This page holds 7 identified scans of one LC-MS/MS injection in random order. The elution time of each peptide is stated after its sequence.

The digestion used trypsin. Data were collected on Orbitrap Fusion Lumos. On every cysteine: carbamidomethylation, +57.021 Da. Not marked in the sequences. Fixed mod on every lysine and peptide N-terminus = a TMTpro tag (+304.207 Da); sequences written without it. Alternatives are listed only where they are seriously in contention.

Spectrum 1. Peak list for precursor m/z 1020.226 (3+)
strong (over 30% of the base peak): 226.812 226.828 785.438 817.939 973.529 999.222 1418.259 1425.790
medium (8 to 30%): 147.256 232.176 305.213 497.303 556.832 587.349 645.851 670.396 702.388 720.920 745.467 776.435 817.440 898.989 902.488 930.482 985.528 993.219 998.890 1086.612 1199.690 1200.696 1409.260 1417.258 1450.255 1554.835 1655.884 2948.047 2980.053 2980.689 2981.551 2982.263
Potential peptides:
- M(+15.99)YKENITEPEILASLDELIGR [secure, 99%]
Fragment annotation: 305.213 (whole tag), 587.349 (y5), 645.851 (b5^2), 817.440 (b8^2), 817.939 (b8^2 iso1), 902.488 (y8), 930.482 (b10^2), 973.529 (y9), 998.890 (precursor-64^3), 1086.612 (y10), 1199.690 (y11), 1200.696 (y11 iso1), 1425.790 (y13), 1554.835 (y14), 1655.884 (y15)
Retention time: 91.7 min

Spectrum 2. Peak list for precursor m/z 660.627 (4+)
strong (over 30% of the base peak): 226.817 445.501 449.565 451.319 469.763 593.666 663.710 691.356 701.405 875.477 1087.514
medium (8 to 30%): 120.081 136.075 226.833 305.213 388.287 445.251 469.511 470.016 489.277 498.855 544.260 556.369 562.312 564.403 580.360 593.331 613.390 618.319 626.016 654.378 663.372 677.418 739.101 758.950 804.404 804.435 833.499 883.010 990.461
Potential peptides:
- EGAELAFTYQNDKLK [secure, 99%]
Fragment annotation: 120.081 (imm(F)), 136.075 (imm(Y)), 305.213 (whole tag), 451.319 (y1), 498.855 (y3^2), 556.369 (y4^2), 562.312 (b3), 564.403 (y2), 613.390 (y5^2), 677.418 (y6^2), 691.356 (b4), 758.950 (y7^2), 804.435 (b5), 875.477 (b6), 883.010 (y9^2)
Retention time: 70.0 min

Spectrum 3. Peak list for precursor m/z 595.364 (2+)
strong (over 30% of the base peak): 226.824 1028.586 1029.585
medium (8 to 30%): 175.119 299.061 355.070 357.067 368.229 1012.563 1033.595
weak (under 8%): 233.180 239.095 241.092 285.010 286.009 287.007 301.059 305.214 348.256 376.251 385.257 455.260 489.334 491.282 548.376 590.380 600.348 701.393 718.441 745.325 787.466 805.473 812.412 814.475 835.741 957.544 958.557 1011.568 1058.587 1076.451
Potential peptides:
- ALTQSPLR [secure, 99%]
Fragment annotation: 175.119 (y1), 305.214 (whole tag), 348.256 (a1), 368.229 (y3-17), 376.251 (b1), 385.257 (y3), 455.260 (y4-17), 489.334 (b2), 590.380 (b3), 600.348 (y5), 701.393 (y6), 718.441 (b4), 787.466 (b5-18), 805.473 (b5), 814.475 (y7)
Retention time: 51.5 min

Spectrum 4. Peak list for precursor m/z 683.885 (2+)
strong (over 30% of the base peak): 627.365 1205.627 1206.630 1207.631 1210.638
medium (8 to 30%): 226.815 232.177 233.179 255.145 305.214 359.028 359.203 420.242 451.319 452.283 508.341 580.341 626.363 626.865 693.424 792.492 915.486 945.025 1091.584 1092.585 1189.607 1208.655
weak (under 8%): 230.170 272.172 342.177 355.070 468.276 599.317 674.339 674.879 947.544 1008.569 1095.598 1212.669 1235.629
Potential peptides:
- FQIVSESPR [secure, 99%]
Fragment annotation: 255.145 (y2-17), 272.172 (y2), 305.214 (whole tag), 342.177 (y3-17), 359.203 (y3), 452.283 (b1), 580.341 (b2), 674.879 (precursor-18^2), 693.424 (b3), 792.492 (b4), 915.486 (y8), 1008.569 (b6), 1095.598 (b7)
Retention time: 60.5 min

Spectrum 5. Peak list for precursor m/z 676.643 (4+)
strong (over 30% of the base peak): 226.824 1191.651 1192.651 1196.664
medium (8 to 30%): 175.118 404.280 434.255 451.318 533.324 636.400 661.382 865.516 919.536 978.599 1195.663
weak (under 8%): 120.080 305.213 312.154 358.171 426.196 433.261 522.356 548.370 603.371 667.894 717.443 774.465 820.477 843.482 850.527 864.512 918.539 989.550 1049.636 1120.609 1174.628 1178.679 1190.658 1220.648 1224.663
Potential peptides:
- VEQISQPDVNINLVTLNAK [secure, 99%]
Fragment annotation: 305.213 (whole tag), 312.154 (internal PDV), 404.280 (b1), 426.196 (internal PDVN), 451.318 (y1), 522.356 (y2), 533.324 (b2), 636.400 (y3), 661.382 (b3), 774.465 (b4), 843.482 (b5-18), 850.527 (y5), 989.550 (b6)
Retention time: 82.5 min

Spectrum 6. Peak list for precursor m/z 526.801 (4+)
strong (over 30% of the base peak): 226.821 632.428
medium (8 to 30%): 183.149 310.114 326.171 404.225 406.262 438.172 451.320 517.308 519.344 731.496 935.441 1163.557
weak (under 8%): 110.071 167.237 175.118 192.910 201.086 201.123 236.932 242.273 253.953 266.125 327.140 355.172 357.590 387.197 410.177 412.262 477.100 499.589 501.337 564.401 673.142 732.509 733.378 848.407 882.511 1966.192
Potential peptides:
- TILVPIDISDSELTQR [secure, 99%]
Fragment annotation: 175.118 (y1), 201.123 (internal IS), 326.171 (internal PID), 387.197 (y3-17), 404.225 (y3), 406.262 (b1), 501.337 (b2-18), 517.308 (y4), 519.344 (b2), 632.428 (b3), 731.496 (b4), 733.378 (y6), 848.407 (y7), 935.441 (y8), 1163.557 (y10)
Retention time: 85.3 min

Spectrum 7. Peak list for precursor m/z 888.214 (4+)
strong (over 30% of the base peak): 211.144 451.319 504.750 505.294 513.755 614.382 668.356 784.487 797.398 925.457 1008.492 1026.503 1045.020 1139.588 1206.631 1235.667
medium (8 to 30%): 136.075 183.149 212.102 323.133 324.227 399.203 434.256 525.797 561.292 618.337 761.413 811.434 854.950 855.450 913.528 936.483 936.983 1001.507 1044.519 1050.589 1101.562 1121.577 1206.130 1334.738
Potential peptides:
- EAYEQTLPLLSEYSTWVGQHEGLYK [secure, 99%]
Fragment annotation: 136.075 (imm(Y)), 183.149 (internal LP-28), 211.144 (internal LP), 324.227 (internal LPL), 434.256 (b1), 451.319 (y1), 505.294 (b2), 525.797 (y6^2), 614.382 (y2), 618.337 (y8^2), 668.356 (b3), 784.487 (y4), 797.398 (b4), 811.434 (y11^2), 854.950 (y12^2), 855.450 (y12^2 iso1), 913.528 (y5), 925.457 (b5), 936.483 (y13^2), 936.983 (y13^2 iso1), 1008.492 (b6-18), 1026.503 (b6), 1044.519 (y15^2), 1045.020 (y15^2 iso1), 1050.589 (y6), 1121.577 (b7-18), 1139.588 (b7), 1206.130 (y18^2), 1206.631 (y18^2 iso1), 1235.667 (y8), 1334.738 (y9)
Retention time: 89.8 min